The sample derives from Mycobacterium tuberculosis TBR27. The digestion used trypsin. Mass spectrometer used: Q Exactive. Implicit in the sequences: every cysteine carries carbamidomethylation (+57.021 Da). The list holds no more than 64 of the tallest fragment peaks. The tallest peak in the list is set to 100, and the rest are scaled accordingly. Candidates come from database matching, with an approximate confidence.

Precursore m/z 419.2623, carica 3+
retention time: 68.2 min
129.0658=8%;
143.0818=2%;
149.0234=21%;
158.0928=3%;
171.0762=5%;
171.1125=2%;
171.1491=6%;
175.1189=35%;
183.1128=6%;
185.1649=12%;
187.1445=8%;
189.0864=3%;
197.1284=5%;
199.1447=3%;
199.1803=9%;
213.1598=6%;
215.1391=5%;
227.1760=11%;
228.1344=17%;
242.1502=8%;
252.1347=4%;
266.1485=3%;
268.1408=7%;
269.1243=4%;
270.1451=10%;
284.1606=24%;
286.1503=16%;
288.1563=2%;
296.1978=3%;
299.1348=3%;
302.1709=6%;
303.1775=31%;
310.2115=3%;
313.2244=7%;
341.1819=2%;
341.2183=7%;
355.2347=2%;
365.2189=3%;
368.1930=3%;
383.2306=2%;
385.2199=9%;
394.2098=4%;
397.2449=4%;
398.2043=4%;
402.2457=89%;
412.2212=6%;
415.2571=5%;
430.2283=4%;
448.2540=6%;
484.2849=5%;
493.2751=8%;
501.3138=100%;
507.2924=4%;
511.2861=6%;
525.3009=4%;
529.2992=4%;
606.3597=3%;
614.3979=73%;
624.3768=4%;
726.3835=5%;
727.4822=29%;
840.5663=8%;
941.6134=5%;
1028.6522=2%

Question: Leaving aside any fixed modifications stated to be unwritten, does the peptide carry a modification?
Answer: No modification to report.

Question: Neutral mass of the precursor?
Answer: In daltons, 1254.765, from (m/z − 1.00728) × 3.

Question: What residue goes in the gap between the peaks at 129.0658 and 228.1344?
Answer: The residue mass of valine (V) is 99.0684, which matches the gap of 99.0686.

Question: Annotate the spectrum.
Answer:
- 175.1189: y1
- 303.1775: y2
- 402.2457: y3
- 501.3138: y4
- 614.3979: y5
- 727.4822: y6
- 840.5663: y7
- 941.6134: y8
- 1028.6522: y9
- 129.0658: b2
- 228.1344: b3
- 529.2992: b6
- 158.0928: y1-NH3
- 286.1503: y2-NH3
- 385.2199: y3-NH3
- 484.2849: y4-NH3
- 398.2043: b5-H2O
- 511.2861: b6-H2O
- 624.3768: b7-H2O
- 171.0762: int ST-H2O
- 171.1125: int AV
- 171.1491: int VV-CO
- 185.1649: int LV-CO
- 187.1445: int TL-CO
- 189.0864: int ST
- 197.1284: int TL-H2O
- 199.1447: int VV
- 199.1803: int LL-CO
- 213.1598: int LV
- 215.1391: int TL
- 227.1760: int LL
- 270.1451: int VST-H2O
- 284.1606: int STL-H2O
- 288.1563: int VST
- 302.1709: int STL
- 415.2571: int STLL

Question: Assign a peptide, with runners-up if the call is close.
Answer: GAVSTLLLVVQR
Match confidence: very strong, 99%

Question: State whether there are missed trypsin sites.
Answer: Missed sites: 0.

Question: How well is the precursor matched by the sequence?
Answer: Against the calculated m/z of 419.2626, the error is -0.7 ppm.